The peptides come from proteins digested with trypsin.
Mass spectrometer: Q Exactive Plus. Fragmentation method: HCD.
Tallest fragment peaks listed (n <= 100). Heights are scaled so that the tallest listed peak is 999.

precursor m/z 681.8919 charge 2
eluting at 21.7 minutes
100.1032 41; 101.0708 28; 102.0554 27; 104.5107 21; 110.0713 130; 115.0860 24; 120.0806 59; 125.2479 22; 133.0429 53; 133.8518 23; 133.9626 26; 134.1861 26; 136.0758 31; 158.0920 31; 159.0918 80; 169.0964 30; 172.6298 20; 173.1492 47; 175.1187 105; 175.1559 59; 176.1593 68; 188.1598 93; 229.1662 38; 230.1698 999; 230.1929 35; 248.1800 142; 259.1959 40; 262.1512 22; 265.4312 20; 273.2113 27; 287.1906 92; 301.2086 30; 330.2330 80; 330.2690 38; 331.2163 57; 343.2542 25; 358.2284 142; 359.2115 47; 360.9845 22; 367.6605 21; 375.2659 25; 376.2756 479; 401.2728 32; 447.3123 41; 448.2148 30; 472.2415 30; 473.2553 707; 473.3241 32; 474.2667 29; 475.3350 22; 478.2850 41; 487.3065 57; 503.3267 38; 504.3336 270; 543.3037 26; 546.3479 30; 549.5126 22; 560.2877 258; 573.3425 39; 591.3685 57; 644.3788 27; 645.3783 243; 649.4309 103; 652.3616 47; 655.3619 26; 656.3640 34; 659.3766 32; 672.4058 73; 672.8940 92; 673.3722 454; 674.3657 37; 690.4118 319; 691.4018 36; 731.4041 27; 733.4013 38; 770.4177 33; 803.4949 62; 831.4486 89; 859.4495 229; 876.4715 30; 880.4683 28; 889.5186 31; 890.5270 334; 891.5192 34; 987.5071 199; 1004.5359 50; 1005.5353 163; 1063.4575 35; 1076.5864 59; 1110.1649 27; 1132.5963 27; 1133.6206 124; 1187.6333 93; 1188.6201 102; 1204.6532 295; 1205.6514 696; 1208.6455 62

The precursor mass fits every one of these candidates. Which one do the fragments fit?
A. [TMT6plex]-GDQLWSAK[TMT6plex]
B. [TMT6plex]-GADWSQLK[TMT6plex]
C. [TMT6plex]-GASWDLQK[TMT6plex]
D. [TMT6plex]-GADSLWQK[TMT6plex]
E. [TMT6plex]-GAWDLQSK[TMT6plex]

Option D: [TMT6plex]-GADSLWQK[TMT6plex]. The b and y ion matches total 5 for A, 7 for B, 7 for C, 13 for D and 6 for E.

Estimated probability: 99%
Fragment ions: 376.2756 [y1] | 504.3336 [y2] | 690.4118 [y3] | 803.4949 [y4] | 890.5270 [y5] | 1076.5864 [y7] | 287.1906 [b1] | 358.2284 [b2] | 473.2553 [b3] | 560.2877 [b4] | 673.3722 [b5] | 859.4495 [b6] | 987.5071 [b7] | 487.3065 [y2-NH3] | 672.4058 [y3-H2O] | 655.3619 [b5-H2O] | 259.1959 [a1] | 330.2330 [a2] | 645.3783 [a5] | 101.0708 [imm. Q] | 159.0918 [imm. W] | 230.1698 [tag ion]